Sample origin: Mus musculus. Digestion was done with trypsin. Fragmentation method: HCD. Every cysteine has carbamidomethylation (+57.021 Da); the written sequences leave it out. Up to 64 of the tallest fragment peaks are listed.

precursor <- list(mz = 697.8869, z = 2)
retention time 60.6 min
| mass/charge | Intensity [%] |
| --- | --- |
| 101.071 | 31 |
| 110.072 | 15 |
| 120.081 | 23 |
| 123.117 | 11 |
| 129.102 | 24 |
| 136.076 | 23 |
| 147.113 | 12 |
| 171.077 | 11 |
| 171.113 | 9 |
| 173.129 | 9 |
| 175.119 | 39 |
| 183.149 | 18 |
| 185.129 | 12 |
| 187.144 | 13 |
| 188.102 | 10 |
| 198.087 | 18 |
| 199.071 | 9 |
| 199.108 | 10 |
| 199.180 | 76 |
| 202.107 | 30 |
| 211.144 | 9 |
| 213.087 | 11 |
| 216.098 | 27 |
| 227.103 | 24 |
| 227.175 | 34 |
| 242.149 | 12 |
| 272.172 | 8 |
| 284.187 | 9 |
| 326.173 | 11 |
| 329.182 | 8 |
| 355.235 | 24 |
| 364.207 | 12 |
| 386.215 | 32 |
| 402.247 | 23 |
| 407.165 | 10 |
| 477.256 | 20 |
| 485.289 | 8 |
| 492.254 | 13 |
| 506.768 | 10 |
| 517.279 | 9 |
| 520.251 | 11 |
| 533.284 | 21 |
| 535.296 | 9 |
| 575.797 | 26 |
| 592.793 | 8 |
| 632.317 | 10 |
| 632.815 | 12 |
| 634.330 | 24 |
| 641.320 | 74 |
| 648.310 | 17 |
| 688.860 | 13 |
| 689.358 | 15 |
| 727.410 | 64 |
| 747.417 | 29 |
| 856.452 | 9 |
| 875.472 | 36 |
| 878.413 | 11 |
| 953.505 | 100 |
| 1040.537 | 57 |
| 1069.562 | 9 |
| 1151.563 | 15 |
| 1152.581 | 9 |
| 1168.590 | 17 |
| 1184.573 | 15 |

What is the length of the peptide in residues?
Residues: 12.

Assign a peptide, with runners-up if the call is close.
LIQSPEPLDLNR
Assignment confidence: 0.99

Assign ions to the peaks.
175.119 = y1, 402.247 = y3, 727.410 = y6, 364.207 = y6²⁺, 856.452 = y7, 953.505 = y8, 477.256 = y8²⁺, 1040.537 = y9, 1168.590 = y10, 227.175 = b2, 355.235 = b3, 1151.563 = y10-NH3, 575.797 = y10-H2O²⁺, 199.180 = a2, 183.149 = int PL-CO, 188.102 = int QS-CO, 198.087 = int QS-H2O, 199.108 = int PE-CO, 211.144 = int PL, 216.098 = int QS, 227.103 = int PE, 242.149 = int IQ, 326.173 = int PLD, 329.182 = int IQS, 101.071 = immonium Q